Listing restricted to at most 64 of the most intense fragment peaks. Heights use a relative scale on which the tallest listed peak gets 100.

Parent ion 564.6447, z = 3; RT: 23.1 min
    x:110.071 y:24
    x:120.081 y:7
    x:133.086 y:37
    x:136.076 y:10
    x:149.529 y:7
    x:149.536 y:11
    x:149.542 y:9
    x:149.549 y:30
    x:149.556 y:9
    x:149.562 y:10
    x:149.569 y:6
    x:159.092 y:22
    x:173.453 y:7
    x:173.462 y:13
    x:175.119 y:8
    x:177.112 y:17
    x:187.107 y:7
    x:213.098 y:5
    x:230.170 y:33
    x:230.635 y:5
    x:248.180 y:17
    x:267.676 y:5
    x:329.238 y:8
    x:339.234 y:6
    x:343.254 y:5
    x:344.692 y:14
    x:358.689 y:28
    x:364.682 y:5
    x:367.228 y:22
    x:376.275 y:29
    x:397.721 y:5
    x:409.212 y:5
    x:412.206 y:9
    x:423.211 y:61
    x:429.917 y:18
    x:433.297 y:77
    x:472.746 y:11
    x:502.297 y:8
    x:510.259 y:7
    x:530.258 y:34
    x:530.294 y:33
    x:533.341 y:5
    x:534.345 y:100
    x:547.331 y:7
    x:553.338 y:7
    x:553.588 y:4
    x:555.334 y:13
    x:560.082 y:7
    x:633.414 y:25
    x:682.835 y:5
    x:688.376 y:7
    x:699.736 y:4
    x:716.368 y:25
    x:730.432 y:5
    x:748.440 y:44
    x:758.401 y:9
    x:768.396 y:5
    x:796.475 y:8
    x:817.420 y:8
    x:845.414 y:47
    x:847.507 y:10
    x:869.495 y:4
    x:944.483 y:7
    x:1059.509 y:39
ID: [+229.1629]-HYWEVDVTGK[+229.1629] [99%]
Mods: a TMT 6/10/11-plex tag on the N-terminus and a TMT 6/10/11-plex tag on K10; Monoisotopic mass: 1690.9085 Da; Mass error: +2.3 ppm; Bond coverage: 9 of 9; Organism: Homo sapiens; Order taken from the database: none
Ions assigned: {"y3": 534.345, "y2": 433.297, "b4++": 423.211, "b4": 845.414, "y5": 748.440, "b6": 1059.509, "b6++": 530.258, "b2": 530.294, "whole tag": 230.170, "y1": 376.275, "b3++": 358.689, "b3": 716.368, "y4": 633.414, "imm(H)": 110.071, "imm(W)": 159.092, "b1": 367.228, "b5++": 472.746, "y6": 847.507, "imm(Y)": 136.076, "a4": 817.420, "a2": 502.297, "a3": 688.376, "b5": 944.483, "a1": 339.234, "y5-H2O": 730.432, "y3++": 267.676}

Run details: The sample comes from Homo sapiens. The sample: material: sperm from semen; clinical group: normal. Protease used: trypsin. Fragment spectra were generated by HCD and measured on Orbitrap Fusion.